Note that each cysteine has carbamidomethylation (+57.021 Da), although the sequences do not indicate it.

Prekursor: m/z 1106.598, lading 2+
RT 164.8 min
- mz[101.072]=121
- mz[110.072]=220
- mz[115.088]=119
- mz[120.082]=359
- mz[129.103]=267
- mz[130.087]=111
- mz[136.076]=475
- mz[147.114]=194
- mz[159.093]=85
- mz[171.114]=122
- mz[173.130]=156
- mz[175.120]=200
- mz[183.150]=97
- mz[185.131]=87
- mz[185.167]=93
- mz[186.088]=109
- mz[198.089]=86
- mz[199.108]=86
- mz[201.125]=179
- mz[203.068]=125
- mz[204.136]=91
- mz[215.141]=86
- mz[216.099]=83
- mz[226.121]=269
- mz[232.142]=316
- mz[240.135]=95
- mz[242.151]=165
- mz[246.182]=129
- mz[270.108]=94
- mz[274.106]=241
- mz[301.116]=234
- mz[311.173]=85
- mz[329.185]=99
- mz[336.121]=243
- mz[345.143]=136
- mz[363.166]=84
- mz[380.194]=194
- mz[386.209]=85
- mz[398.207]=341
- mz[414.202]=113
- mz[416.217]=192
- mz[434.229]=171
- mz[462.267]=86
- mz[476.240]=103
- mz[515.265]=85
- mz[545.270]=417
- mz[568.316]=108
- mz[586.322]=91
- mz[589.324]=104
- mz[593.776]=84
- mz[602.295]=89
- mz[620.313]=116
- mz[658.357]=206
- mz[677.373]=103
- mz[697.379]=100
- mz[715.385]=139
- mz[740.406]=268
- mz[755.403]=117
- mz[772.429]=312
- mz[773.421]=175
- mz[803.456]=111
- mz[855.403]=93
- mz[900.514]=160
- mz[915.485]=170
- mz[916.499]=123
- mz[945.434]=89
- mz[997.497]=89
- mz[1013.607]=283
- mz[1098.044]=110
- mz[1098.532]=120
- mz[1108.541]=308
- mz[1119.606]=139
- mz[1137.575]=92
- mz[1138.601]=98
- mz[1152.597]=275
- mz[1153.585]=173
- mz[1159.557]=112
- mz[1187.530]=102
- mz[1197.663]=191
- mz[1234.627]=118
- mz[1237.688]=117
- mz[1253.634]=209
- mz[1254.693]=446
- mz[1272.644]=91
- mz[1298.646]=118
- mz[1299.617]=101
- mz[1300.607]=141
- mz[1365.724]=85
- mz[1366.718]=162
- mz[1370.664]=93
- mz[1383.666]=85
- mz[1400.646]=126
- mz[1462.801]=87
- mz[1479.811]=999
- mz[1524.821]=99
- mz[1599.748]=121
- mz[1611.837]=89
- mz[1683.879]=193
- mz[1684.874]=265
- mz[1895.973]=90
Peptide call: SLGSAIGFPQGPSPLTLLDDVK (probable)
Modified residues: none
Calculated mass: 2211.1787 Da
Protein: Medium-chain fatty acid-CoA ligase (FAA21, A0A1D8PJI7)
Taxon: Candida albicans
Measured neutral mass: 2211.181 Da
Peptide ends: one end was not made by the enzyme
Residues the ladder does not order: S1-L2, G3-A5, P9-Q10, P12-S13, P14-L15, T16-L17
Assignments: 101.072 is imm(Q), 120.082 is imm(F), 129.103 is y1-H2O, 130.087 is y1-NH3, 147.114 is y1, 173.130 is a2, 198.089 is int GSA-H2O, 201.125 is b2, 216.099 is int GSA, 240.135 is b3-H2O, 242.151 is int AIG, 246.182 is y2, 329.185 is int LGSA, 380.194 is int PQGP, 398.207 is b5-H2O, 416.217 is b5, 476.240 is y4, 568.316 is b7-H2O, 586.322 is b7, 589.324 is y5, 715.385 is b8-H2O, 740.406 is y14++, 803.456 is y7, 997.497 is b11-H2O, 1013.607 is y9, 1197.663 is y11, 1237.688 is y12-NH3, 1254.693 is y12, 1365.724 is y13-NH3, 1462.801 is y14-NH3, 1479.811 is y14, 1683.879 is y16, 1684.874 is y16 13C

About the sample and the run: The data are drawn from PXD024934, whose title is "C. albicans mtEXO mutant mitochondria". Sampled organism(s): Candida albicans. Conditions of this sample: material: isolated mitochondria; extract: FASP trypsin digest. Cleaved with trypsin. Instrument = LTQ Orbitrap Elite; fragmentation = HCD.